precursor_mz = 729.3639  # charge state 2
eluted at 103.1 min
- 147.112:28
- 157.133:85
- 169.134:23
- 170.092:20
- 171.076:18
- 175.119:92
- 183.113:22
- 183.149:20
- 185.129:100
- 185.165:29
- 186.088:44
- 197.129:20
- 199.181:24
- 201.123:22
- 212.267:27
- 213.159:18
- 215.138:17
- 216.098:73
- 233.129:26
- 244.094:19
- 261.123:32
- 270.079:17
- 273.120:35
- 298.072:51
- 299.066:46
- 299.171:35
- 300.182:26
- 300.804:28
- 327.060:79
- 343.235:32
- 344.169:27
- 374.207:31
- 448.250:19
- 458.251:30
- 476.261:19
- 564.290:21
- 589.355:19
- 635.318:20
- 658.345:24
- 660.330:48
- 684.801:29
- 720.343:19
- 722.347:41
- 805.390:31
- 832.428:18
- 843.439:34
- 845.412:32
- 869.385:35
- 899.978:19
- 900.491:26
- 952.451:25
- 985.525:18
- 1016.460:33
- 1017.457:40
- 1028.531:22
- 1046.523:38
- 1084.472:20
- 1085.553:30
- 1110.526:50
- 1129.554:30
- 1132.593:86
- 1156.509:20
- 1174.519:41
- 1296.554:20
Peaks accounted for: 175.119 is y1; 564.290 is y4; 635.318 is y5; 722.347 is y6; 869.385 is y7; 1016.460 is y8; 1174.519 is y10; 185.129 is b2; 952.451 is y8-CH4SO; 1110.526 is y10-CH4SO; 1156.509 is y10-H2O; 805.390 is b8-H2O; 157.133 is a2; 720.343 is parent-H2O^2; 1017.457 is y8+i
Peptide call: ALVGTFM[+15.9949]SALEM[+15.9949]R
Probability: 99%
Modified residues: oxidation on M7 and oxidation on M12 | Formula: C62H104N16O20S2 | Theoretical neutral mass: 1456.7054 Da | Precursor mass error: +5.4 ppm | Matched intensity: 31% | Backbone bonds with an ion: 8 of 12 | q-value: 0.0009 | Source protein: Triokinase/FMN cyclase (Tkfc, Q4KLZ6) | Order not shown by the fragments: A1-L2, G4-T5, L10-M12

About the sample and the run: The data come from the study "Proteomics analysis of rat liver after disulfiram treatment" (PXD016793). Sampled organism(s): Rattus norvegicus. Recorded for this sample: strain: Sprague-Dawley; material: liver; treatment: disulfiram; dose: 100 mg/kg body weight; medium: standard diet; time: 12 weeks. The protease used was trypsin. Instrument: Q Exactive; fragmentation: HCD.